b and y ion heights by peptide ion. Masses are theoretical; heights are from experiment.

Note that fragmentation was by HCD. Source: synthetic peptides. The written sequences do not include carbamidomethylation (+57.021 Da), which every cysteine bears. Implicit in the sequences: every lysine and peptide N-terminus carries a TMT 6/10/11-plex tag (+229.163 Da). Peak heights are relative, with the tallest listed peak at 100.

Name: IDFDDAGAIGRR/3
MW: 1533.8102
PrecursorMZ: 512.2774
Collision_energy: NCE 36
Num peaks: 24
175.119 22 y1
194.624 1 y3++
251.166 4 y4++
286.685 5 y5++
315.196 8 y6++
343.254 7 b1
350.714 100 y7++
388.242 8 y3
408.228 33 y8++
458.281 23 b2
465.741 1 y9++
501.326 4 y4
539.275 19 y10++
572.363 2 y5
596.789 6 y11++
605.350 10 b3
629.384 5 y6
680.857 5 b11++
700.421 3 y7
720.377 25 b4
835.404 42 b5
906.441 2 b6
963.462 7 b7
1034.499 4 b8

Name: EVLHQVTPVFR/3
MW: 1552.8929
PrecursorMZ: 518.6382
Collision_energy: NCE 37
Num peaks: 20
175.119 24 y1
259.658 4 y4++
322.187 4 y2
354.716 18 b4++
359.213 19 b1
418.745 27 b5++
421.256 4 y3
458.281 52 b2
468.279 3 b6++
492.275 2 y8++
518.309 64 y4
567.329 1 b8++
571.365 100 b3
619.356 33 y5
690.398 3 b10++
708.424 28 b4
718.425 40 y6
836.483 2 b5
846.483 28 y7
983.542 3 y8

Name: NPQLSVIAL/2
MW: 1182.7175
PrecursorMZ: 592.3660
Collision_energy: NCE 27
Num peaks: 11
132.102 5 y1
203.139 27 y2
316.223 10 y3
344.213 4 b1
569.324 8 b3
682.409 12 b4
769.441 29 b5
840.519 3 y8
868.509 100 b6
981.593 26 b7
1052.630 4 b8

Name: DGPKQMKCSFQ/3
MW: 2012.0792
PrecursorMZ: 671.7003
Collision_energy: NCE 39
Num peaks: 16
147.076 35 y1
294.145 6 y2
345.197 100 b1
402.219 18 b2
428.768 8 b4++
492.798 14 b5++
499.271 2 b3
541.208 2 y4
558.318 8 b6++
757.915 2 y8++
806.441 4 y9++
834.952 21 y10++
898.465 10 y5
984.588 3 b5
1029.506 6 y6
1157.564 5 y7

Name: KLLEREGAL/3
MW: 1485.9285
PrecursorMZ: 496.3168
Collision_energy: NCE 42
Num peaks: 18
132.102 86 y1
203.139 27 y2
260.160 2 y3
294.218 56 b1++
350.760 64 b2++
389.203 2 y4
407.302 90 b3++
471.823 100 b4++
545.304 36 y5
587.428 4 b1
614.395 3 b6++
642.906 7 b7++
674.347 28 y6
700.512 2 b2
787.431 29 y7
813.596 2 b3
900.515 28 y8
942.639 3 b4

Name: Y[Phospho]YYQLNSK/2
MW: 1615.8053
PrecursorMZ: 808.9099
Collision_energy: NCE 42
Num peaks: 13
376.276 39 y1
463.308 40 y2
473.200 100 b1
577.351 41 y3
636.263 55 b2
690.435 30 y4
799.327 39 b3
818.493 10 y5
927.385 45 b4
981.557 9 y6
1040.469 10 b5
1144.620 7 y7
1154.512 6 b6

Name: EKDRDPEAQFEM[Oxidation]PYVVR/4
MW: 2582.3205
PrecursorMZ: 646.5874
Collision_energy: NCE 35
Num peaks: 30
175.119 34 y1
274.187 6 y2
317.190 19 y5++
329.871 3 b4+++
359.213 6 b1
368.213 29 b5+++
373.256 15 y3
390.707 1 y6++
400.564 2 b6+++
416.252 16 b3++
443.579 20 b7+++
467.258 8 b8+++
494.303 4 b4++
509.944 53 b9+++
536.319 21 y4
551.816 33 b5++
558.967 20 b10+++
601.981 43 b11+++
633.372 100 y5
650.993 7 b12+++
664.864 18 b7++
700.383 21 b8++
764.412 58 b9++
780.407 7 y6
831.498 5 b3
837.946 16 b10++
902.468 26 b11++
909.450 5 y7
1056.518 2 y8
1102.626 5 b5

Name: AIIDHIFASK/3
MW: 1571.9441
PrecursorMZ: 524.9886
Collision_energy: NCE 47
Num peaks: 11
301.207 41 b1
376.276 17 y1
390.234 14 b5++
414.291 46 b2
463.308 22 y2
527.375 17 b3
534.345 20 y3
642.402 100 b4
681.413 17 y4
779.461 3 b5
794.497 1 y5